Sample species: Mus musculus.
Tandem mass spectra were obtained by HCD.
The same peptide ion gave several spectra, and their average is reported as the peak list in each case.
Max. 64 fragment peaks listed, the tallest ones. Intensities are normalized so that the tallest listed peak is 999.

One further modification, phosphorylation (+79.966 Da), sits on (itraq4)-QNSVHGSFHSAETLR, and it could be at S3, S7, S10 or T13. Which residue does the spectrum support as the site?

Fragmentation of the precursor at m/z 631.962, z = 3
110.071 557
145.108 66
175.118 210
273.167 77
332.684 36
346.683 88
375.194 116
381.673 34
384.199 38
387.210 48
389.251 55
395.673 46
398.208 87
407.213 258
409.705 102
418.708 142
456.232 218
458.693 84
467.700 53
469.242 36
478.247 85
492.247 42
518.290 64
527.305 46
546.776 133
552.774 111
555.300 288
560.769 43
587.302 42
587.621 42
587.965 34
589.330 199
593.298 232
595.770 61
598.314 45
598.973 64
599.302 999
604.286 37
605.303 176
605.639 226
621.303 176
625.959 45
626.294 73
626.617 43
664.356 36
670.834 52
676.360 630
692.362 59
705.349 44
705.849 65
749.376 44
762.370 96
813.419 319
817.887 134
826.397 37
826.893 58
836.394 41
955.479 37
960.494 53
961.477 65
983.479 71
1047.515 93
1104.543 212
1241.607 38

S3 fits y10^2 at 552.774, y11^2 at 621.303 and y10 at 1104.543; the alternative, S7, fails to. The assignment to S3 agrees with y7^2 at 407.213, y6 at 676.360 and y7 at 813.419, while the assignment to S10 does not. It is S3, and not T13, that fits y7^2 at 407.213, y6 at 676.360 and y7 at 813.419. The location is S3: (itraq4)-QNS(ph)VHGSFHSAETLR.

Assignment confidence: firm, 99%
What each peak is: imm. H at 110.07, intact tag at 145.11, y1 at 175.12, b1 at 273.17, b5-98^2 at 346.68, b6-98^2 at 375.19, b2 at 387.21, y3 at 389.25, b5^2 at 395.67, y7-18^2 at 398.21, y7^2 at 407.21, b7-98^2 at 418.71, b3-98 at 456.23, b7-18^2 at 458.69, b7^2 at 467.70, b8-98^2 at 492.25, y4 at 518.29, y10^2 at 552.77, b4-98 at 555.30, b9-98^2 at 560.77, y5 at 589.33, parent-98^3 at 599.30, b10-98^2 at 604.29, y11^2 at 621.30, parent-18^3 at 625.96, parent-17^3 at 626.29, y12^2 at 670.83, y6 at 676.36, b5-98 at 692.36, y13-98^2 at 705.35, y13-98^2+i at 705.85, b6-98 at 749.38, y14-98^2 at 762.37, y7 at 813.42, y8 at 960.49, b8-98 at 983.48, y9 at 1047.52, y10 at 1104.54, y11 at 1241.61